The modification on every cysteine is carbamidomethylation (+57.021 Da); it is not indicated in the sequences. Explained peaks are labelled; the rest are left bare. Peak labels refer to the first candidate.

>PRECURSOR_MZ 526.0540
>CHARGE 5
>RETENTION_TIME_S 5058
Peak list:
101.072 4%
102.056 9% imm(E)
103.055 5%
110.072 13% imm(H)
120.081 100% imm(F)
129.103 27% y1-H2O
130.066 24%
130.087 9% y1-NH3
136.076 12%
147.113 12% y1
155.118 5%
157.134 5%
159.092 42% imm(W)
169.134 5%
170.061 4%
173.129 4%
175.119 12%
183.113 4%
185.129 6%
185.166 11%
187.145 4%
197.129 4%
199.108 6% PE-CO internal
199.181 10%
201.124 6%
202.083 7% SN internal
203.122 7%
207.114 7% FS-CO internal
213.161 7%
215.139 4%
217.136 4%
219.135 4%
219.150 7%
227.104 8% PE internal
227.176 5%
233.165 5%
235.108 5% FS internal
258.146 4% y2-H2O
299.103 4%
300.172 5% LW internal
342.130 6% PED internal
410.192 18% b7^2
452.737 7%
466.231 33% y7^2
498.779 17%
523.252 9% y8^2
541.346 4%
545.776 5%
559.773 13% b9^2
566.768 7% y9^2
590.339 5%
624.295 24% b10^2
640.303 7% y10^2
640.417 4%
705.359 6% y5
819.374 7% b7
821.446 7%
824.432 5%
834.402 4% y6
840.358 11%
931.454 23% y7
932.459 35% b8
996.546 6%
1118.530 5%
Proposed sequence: TTHLHNDLWEVFSNPEDWKEK isolated at M+1
Confidence in the match: probable, 90%
PTMs: none
Theoretical neutral mass: 2624.2296 Da
Source protein: Procollagen-lysine,2-oxoglutarate 5-dioxygenase 1 (PLOD1, Q02809)
Location: 513-533
Taxon: Homo sapiens
Observed mass: 2625.234 Da (M+1 peak)

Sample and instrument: The specimen is from Homo sapiens. Recorded for this sample: material: bladder tissue; method: LC-MS/MS, Q Exactive HF. The protease here was trypsin. The peptide ions were fragmented by HCD.